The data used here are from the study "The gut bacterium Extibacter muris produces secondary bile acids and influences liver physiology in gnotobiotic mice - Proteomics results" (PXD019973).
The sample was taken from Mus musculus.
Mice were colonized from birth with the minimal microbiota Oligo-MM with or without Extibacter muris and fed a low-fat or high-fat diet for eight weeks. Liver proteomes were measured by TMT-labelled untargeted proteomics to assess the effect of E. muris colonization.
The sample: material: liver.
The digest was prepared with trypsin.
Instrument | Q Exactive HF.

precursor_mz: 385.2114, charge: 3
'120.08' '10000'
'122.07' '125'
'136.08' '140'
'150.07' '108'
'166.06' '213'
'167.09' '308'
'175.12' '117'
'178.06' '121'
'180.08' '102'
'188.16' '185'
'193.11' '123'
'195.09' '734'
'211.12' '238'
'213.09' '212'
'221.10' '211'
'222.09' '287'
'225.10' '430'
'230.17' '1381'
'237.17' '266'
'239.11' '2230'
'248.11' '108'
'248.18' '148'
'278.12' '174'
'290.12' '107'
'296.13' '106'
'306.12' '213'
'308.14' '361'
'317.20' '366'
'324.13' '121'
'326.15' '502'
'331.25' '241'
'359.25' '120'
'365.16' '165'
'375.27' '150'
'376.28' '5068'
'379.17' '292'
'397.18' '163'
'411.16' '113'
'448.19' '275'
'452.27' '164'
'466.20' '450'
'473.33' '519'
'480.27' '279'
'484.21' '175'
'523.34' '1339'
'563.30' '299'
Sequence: THSASFFK(+229.16) [99%]
PTMs: a TMT 6/10/11-plex tag on K8; Elemental formula: C51[13C]4H81N12[15N]O14; Precursor error: -0.6 ppm; Explained intensity: 79%; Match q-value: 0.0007; Order not fixed by the main ion series: T1-H2
Assignments: 376.28 [y1+], 523.34 [y2+], 239.11 [b2+], 326.15 [b3+], 397.18 [b4+], 484.21 [b5+], 359.25 [y1-NH3+], 221.10 [b2-H2O+], 308.14 [b3-H2O+], 379.17 [b4-H2O+], 466.20 [b5-H2O+], 211.12 [a2+], 225.10 [internal-HS], 278.12 [internal-HSA-H2O], 296.13 [internal-HSA], 120.08 [immonium F], 230.17 [cleaved tag]